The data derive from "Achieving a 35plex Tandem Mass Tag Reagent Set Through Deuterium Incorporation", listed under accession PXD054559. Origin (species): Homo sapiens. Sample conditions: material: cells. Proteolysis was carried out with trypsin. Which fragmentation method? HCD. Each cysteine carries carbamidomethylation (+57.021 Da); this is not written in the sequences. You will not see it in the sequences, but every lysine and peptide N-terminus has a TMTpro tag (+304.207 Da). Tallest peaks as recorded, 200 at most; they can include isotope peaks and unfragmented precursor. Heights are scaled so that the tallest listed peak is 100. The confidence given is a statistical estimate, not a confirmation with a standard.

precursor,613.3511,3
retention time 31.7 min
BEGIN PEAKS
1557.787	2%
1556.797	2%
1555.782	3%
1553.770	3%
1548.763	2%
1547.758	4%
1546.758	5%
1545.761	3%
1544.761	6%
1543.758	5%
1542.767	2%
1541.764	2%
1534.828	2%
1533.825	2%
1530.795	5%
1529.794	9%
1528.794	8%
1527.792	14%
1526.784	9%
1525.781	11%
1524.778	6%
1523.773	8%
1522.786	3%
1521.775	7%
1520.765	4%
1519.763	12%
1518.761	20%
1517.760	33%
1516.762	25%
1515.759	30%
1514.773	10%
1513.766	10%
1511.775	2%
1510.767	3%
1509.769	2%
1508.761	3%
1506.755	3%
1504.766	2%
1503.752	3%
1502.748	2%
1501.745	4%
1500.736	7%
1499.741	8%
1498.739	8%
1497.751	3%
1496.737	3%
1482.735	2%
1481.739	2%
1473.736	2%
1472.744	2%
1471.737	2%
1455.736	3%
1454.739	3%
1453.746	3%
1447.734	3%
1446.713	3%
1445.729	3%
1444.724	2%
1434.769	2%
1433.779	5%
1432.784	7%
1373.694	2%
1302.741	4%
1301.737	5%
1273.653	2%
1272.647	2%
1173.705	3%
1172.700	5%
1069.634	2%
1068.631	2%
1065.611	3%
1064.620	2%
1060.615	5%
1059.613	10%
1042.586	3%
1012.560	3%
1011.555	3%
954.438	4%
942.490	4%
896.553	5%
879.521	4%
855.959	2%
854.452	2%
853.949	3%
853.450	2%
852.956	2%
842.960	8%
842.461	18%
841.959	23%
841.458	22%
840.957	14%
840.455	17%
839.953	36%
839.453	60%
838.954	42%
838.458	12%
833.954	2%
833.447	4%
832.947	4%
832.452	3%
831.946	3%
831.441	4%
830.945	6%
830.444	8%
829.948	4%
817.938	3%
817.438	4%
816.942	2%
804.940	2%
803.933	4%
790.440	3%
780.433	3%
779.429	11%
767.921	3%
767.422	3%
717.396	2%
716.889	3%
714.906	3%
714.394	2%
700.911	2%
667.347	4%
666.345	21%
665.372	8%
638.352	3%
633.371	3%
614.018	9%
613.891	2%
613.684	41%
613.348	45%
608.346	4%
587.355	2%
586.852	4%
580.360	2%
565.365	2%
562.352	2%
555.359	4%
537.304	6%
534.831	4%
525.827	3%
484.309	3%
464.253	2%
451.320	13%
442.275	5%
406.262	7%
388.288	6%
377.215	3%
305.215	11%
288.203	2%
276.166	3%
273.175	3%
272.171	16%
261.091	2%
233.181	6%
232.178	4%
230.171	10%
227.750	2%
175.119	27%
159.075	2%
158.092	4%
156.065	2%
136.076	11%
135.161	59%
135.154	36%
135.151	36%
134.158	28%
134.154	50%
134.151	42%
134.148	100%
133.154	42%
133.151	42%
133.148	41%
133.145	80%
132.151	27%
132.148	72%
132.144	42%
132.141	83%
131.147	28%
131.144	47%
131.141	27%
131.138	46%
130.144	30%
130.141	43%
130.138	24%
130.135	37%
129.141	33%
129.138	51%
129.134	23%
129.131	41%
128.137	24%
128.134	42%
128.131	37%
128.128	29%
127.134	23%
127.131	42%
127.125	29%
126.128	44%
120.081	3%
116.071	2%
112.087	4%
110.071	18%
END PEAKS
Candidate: TMEIYSKTTR
Estimated confidence: very high, 99%
PTMs: only the fixed ones; Formula: C68[13C]14H138N16[15N]4O24S; Calculated monoisotopic mass: 1837.0265 Da; Error: +2.7 ppm; Intensity explained: 67%; Bonds covered: 8 of 9; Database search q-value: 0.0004; Protein's organism: Homo sapiens; Measured neutral mass: 1837.031 Da
Labelled peaks: 112.087: Imm-R-NH3, 126.128: tag reporter, 127.125: tag reporter, 127.131: tag reporter, 127.134: tag reporter, 128.128: tag reporter, 128.131: tag reporter, 128.134: tag reporter, 128.137: tag reporter, 129.131: tag reporter, 129.134: tag reporter, 129.138: tag reporter, 129.141: tag reporter, 130.135: tag reporter, 130.138: tag reporter, 130.141: tag reporter, 130.144: tag reporter, 131.138: tag reporter, 131.141: tag reporter, 131.144: tag reporter, 131.147: tag reporter, 132.141: tag reporter, 132.144: tag reporter, 132.148: tag reporter, 132.151: tag reporter, 133.145: tag reporter, 133.148: tag reporter, 133.151: tag reporter, 133.154: tag reporter, 134.148: tag reporter, 134.151: tag reporter, 134.154: tag reporter, 134.158: tag reporter, 135.151: tag reporter, 135.154: tag reporter, 135.161: tag reporter, 136.076: Imm-Y, 158.092: y1-NH3, 175.119: y1, 276.166: y2, 305.215: whole tag, 377.215: y3, 406.262: b1, 537.304: b2, 586.852: y7^2, 587.355: y7^2 M+1, 613.348: prec^3, 613.684: prec^3 M+1, 614.018: prec^3 M+2, 638.352: a3, 666.345: b3, 667.347: b3 M+1, 716.889: y9^2, 717.396: y9^2 M+1, 779.429: b4, 780.433: b4 M+1, 879.521: y5-NH3, 896.553: y5, 942.490: b5, 1042.586: y6-NH3, 1059.613: y6, 1060.615: y6 M+1, 1172.700: y7, 1173.705: y7 M+1, 1301.737: y8, 1302.741: y8 M+1, 1432.784: y9, 1433.779: y9 M+1